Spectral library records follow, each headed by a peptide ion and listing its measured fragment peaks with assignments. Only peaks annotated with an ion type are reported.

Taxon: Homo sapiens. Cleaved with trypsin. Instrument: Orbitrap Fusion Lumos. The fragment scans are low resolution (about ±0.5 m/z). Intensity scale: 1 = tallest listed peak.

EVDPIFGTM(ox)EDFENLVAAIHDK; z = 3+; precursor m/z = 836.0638
m/z:654.31; abundance:1.00; assignment:y6+,
m/z:977.03; abundance:0.96; assignment:y17++,
m/z:147.03; abundance:0.69; assignment:y1+,
m/z:201.06; abundance:0.65; assignment:a2+,
m/z:753.33; abundance:0.62; assignment:y7+,
m/z:1082.12; abundance:0.62; assignment:y19++,
m/z:326.09; abundance:0.59; assignment:b3-H2O+,
m/z:399.14; abundance:0.56; assignment:y3+,
m/z:211.06; abundance:0.53; assignment:b2-H2O+,
m/z:903.61; abundance:0.43; assignment:y16++,
m/z:583.24; abundance:0.40; assignment:y5+,
m/z:423.12; abundance:0.39; assignment:b4-H2O+,
m/z:655.24; abundance:0.36; assignment:y6+ M+1,
m/z:980.39; abundance:0.34; assignment:y9+,
m/z:512.22; abundance:0.30; assignment:y4+,
m/z:754.36; abundance:0.27; assignment:y7+ M+1,
m/z:866.36; abundance:0.26; assignment:y8+,
m/z:981.37; abundance:0.24; assignment:y9+ M+1,
m/z:262.08; abundance:0.22; assignment:y2+,
m/z:536.17; abundance:0.19; assignment:b5-H2O+,
m/z:968.13; abundance:0.18; assignment:y17-H2O++,
m/z:701.22; abundance:0.18; assignment:b6+,
m/z:1139.65; abundance:0.17; assignment:y20++,
m/z:229.08; abundance:0.17; assignment:b2+,
m/z:894.50; abundance:0.17; assignment:y16-H2O++,
m/z:120.11; abundance:0.16; assignment:imm F,
m/z:1109.47; abundance:0.16; assignment:y10+
P(correct): 99%